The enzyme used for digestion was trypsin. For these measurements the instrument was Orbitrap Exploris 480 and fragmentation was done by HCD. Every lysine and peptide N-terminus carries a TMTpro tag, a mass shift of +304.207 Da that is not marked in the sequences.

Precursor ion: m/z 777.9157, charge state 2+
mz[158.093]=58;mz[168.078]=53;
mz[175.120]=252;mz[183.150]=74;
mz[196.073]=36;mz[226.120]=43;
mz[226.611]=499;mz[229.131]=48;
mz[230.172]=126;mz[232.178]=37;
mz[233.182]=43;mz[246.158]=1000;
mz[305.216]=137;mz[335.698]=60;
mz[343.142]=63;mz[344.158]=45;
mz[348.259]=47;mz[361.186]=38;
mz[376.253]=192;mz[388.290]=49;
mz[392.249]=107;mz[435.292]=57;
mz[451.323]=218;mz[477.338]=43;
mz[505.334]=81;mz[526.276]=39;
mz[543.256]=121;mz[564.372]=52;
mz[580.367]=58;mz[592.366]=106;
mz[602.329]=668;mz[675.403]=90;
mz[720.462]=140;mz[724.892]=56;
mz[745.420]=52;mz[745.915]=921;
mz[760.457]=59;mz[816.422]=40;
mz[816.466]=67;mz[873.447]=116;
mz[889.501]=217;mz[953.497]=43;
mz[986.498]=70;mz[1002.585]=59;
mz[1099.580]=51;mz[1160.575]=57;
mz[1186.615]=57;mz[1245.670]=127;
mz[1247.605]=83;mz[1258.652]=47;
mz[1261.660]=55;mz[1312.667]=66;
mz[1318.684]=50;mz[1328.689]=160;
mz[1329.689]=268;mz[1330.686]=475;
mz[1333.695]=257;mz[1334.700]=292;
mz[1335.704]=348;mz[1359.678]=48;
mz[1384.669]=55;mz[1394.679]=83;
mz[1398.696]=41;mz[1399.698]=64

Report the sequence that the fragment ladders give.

The precursor appears at m/z 777.9157 with charge 2+; its neutral mass is 1553.817 Da.

The y series is read from the C-terminus and starts from water plus a proton (19.018):
y1 175.120: +156.102 = R
y2 246.158: +71.038 = A
y3 361.186: +115.028 = D
y5 602.329: +241.143 = a gap (could be L/I + Q, in either order)
y7 816.422: +214.093 = a gap (could be D + V, in either order)
Subtracting the last y ion from MH+: 738.40 = an unassigned stretch

b ladder, read from the N-terminal end, beginning with a proton (1.007):
b1 392.249: +391.242 = S with the terminal +304.21
b2 505.334: +113.085 = L/I
b3 592.366: +87.032 = S
b? 953.497: +361.131 = an unassigned stretch

Between the cleavages of b 592.366 and y 816.422, by the precursor mass: 147.04 = M(+15.99)

These steps get as far as SLSM[+15.9949]<gap 214.093><gap 241.143>DAR, leaving the gaps open. L stands for leucine or isoleucine, which have the same mass.

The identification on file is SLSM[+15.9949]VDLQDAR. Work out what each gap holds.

214.093 Da is VD, whose residues add up to 214.095.
241.143 Da is LQ, whose residues add up to 241.143.
Calculated mass 1553.804 Da; observed 1553.817 Da.

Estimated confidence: 0.99
Peak assignments:
y1	175.120
y2	246.158
y3	361.186
y5	602.329
y7	816.422
b1	392.249
b2	505.334
b3	592.366
b6	953.497
y1-NH3	158.093
y2-NH3	229.131
y3-NH3	344.158
y9-CH4SO	986.498
y10-CH4SO	1099.580
b4-CH4SO	675.403
b6-CH4SO	889.501
b7-CH4SO	1002.585
b9-CH4SO	1245.670
a2	477.338
a3	564.372
precursor-CH4SO++	745.915
tag ion	305.216